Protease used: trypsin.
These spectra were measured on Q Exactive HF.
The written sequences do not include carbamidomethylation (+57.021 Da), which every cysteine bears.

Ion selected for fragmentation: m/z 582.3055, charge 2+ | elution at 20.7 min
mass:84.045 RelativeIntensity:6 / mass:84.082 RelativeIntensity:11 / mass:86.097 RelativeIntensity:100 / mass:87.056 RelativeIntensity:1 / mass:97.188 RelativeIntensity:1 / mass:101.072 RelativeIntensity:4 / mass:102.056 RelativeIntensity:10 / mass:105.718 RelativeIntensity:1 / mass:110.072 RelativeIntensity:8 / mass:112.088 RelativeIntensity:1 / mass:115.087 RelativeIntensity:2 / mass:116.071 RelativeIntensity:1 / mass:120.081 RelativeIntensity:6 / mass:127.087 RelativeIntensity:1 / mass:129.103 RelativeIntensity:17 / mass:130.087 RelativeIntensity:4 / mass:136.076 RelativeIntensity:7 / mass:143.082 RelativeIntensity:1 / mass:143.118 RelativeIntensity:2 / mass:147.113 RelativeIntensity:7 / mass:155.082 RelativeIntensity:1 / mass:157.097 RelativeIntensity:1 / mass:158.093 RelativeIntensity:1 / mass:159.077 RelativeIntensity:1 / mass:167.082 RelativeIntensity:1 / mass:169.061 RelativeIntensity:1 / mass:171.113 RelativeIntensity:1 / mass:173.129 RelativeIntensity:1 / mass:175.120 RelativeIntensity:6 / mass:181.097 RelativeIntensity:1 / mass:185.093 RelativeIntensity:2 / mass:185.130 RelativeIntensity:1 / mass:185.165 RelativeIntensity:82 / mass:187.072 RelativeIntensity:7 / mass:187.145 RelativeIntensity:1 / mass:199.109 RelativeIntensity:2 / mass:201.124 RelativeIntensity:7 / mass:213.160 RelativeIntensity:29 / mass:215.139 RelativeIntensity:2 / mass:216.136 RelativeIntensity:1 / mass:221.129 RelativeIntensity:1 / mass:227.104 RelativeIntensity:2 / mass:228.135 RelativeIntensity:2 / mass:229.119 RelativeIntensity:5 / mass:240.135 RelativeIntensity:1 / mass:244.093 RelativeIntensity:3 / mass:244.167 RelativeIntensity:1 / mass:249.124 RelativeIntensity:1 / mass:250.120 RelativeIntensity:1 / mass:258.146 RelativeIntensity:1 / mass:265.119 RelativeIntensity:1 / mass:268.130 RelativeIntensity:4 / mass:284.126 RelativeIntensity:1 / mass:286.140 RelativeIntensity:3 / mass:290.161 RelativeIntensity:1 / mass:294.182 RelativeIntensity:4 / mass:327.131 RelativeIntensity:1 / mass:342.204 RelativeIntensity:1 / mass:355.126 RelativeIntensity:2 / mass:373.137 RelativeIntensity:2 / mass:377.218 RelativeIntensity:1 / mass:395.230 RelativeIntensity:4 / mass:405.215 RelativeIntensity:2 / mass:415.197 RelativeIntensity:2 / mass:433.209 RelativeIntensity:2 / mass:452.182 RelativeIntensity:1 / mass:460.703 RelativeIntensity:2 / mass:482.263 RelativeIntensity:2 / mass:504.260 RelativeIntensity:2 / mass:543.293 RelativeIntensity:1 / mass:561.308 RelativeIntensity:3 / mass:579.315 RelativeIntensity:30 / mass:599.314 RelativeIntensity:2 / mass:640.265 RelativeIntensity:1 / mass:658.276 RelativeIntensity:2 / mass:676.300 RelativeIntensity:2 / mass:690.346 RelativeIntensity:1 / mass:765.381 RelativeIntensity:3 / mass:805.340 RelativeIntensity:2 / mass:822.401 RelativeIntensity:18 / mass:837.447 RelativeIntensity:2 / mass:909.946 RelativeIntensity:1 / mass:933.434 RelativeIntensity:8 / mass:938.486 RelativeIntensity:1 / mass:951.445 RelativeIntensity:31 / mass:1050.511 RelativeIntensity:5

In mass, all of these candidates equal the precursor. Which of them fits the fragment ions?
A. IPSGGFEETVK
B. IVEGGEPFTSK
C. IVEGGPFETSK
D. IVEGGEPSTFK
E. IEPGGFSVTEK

Answer: D

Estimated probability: 99%
Annotated peaks: 84.045 imm E-H2O, 84.082 imm K-NH3, 86.097 imm L/I, 102.056 imm E, 120.081 imm F, 129.103 y1-H2O, 130.087 y1-NH3, 147.113 y1, 157.097 PS-CO internal, 159.077 EG-CO internal, 167.082 PS-H2O internal, 169.061 EG-H2O internal, 185.093 PS internal, 185.165 a2, 187.072 EG internal, 199.109 EP-CO internal, 201.124 VE-CO internal, 213.160 b2, 221.129 TF-CO internal, 227.104 EP internal, 229.119 VE internal, 244.093 EGG internal, 249.124 TF internal, 268.130 VEG-H2O internal, 284.126 GEP internal, 286.140 VEG internal, 290.161 y5²⁺, 294.182 y2, 342.204 b3, 373.137 EGGE internal, 377.218 y3-H2O, 395.230 y3, 433.209 PSTF internal, 482.263 y4, 561.308 y5-H2O, 579.315 y5, 690.346 y6-H2O, 765.381 y7, 822.401 y8, 933.434 y9-H2O, 951.445 y9, 1050.511 y10